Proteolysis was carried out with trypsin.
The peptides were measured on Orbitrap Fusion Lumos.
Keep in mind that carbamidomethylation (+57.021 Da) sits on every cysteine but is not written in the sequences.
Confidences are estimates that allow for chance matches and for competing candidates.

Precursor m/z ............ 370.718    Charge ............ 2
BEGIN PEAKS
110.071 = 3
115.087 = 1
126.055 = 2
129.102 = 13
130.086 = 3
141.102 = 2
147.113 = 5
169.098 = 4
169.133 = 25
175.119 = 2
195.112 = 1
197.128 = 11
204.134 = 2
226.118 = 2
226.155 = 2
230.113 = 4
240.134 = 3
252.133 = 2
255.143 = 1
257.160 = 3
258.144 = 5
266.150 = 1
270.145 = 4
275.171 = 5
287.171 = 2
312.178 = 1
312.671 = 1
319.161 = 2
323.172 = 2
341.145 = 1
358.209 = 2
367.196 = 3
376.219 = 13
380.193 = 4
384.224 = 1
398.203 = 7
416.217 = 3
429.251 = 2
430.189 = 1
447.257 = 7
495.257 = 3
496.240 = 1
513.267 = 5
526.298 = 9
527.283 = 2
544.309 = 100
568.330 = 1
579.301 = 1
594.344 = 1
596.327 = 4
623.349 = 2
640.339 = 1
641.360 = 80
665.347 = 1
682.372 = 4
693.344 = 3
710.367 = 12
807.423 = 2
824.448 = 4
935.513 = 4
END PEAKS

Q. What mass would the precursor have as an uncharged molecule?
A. A neutral mass of 739.421 Da follows from (m/z − 1.00728) × 2.

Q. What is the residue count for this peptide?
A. 7 residues.

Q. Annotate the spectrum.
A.
147.113,y(1)
275.171,y(2)
376.219,y(3)
447.257,y(4)
544.309,y(5)
641.360,y(6)
197.128,b(2)
129.102,y(1)-H2O
130.086,y(1)-NH3
257.160,y(2)-H2O
258.144,y(2)-NH3
358.209,y(3)-H2O
526.298,y(5)-H2O
527.283,y(5)-NH3
623.349,y(6)-H2O
312.178,y(6)-H2O^2+
312.671,y(6)-NH3^2+
169.133,a(2)
141.102,int PA-CO
169.098,int PA
195.112,int PP
230.113,int TQ
252.133,int PAT-H2O
266.150,int PPA
270.145,int PAT
367.196,int PPAT
398.203,int PATQ
495.257,int PPATQ

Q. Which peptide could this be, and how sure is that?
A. {"VPPATQK": 0.99}

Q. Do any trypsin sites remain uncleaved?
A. Count: 0.

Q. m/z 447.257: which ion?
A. Identity of m/z 447.257: y(4) - the last 4 residues (ATQK), charge 1+.

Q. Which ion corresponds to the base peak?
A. Ion y(5) is the peak at m/z 544.309: the last 5 residues (PATQK), charge 1+.